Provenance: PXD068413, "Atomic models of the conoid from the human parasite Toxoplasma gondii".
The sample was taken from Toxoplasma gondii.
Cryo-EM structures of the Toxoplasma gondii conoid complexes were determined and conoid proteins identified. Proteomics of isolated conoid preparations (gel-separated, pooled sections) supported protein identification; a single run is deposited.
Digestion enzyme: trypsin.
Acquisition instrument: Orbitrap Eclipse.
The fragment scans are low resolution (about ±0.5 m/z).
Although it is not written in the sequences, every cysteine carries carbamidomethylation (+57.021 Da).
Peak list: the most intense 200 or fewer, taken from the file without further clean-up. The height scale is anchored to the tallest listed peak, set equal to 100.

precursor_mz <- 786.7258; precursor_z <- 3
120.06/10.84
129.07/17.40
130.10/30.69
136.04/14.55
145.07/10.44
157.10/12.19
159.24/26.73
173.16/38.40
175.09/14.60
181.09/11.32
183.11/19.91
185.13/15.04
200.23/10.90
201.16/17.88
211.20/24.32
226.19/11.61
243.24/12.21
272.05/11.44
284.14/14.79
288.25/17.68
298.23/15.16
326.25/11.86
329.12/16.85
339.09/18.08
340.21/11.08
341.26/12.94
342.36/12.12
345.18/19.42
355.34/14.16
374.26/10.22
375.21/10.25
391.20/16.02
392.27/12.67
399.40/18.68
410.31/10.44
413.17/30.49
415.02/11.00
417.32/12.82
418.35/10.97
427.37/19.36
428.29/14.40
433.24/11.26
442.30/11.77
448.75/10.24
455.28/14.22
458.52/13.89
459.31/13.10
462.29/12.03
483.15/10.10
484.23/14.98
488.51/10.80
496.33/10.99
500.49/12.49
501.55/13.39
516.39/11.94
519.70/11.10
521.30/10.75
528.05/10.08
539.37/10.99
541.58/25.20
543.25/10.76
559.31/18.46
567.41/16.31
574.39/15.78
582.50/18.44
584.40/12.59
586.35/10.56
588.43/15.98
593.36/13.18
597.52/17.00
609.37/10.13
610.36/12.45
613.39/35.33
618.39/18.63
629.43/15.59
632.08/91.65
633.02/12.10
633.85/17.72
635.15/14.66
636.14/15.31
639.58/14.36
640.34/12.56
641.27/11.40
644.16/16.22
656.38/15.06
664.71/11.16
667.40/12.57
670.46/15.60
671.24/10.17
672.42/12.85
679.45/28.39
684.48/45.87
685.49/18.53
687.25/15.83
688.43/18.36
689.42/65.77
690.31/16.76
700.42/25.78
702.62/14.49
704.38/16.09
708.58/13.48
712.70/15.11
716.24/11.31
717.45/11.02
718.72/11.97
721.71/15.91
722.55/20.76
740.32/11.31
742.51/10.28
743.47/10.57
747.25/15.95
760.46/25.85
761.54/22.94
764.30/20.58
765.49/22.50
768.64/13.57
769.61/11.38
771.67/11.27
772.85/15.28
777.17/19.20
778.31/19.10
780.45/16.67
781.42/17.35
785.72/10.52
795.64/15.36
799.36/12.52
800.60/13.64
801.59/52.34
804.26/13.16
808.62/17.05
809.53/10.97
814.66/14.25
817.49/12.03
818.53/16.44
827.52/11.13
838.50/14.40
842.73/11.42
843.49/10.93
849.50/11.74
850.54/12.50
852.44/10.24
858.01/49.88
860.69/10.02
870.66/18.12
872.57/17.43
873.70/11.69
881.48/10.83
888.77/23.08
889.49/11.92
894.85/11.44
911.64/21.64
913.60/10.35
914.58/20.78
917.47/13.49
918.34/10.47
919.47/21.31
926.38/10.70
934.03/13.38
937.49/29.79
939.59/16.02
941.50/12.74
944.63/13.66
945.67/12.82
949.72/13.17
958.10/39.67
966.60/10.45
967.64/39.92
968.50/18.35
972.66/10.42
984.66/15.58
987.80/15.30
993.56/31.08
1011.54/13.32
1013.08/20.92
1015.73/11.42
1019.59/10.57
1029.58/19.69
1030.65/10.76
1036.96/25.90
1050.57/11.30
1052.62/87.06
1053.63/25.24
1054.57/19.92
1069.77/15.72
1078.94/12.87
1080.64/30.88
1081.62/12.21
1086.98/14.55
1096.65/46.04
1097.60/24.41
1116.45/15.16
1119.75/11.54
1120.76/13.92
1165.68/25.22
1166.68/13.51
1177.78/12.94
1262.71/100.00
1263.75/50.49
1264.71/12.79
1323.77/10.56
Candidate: KNLAADAPWEPLDEEYVEIR (very high)
Error: +0.7 ppm; Explained intensity: 23%; Backbone bonds with an ion: 13 of 19; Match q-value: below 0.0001; Protein match: Dipeptidyl peptidase 1 (CPC2, A0A125YLA1); Residues: 275-294
Matched peaks:
- Imm-W, 159.24
- b2, 243.24
- y2, 288.25
- y3, 417.32
- b4, 427.37
- y4, 516.39
- b11++, 597.52
- b6, 613.39
- y10++, 632.08
- y5, 679.45
- b7, 684.48
- b7 M+1, 685.49
- y7, 937.49
- y16++, 966.60
- b9, 967.64
- b9 M+1, 968.50
- y8, 1052.62
- y8 M+1, 1053.63
- b10, 1096.65
- b10 M+1, 1097.60
- y9, 1165.68
- y9 M+1, 1166.68
- y10, 1262.71
- y10 M+1, 1263.75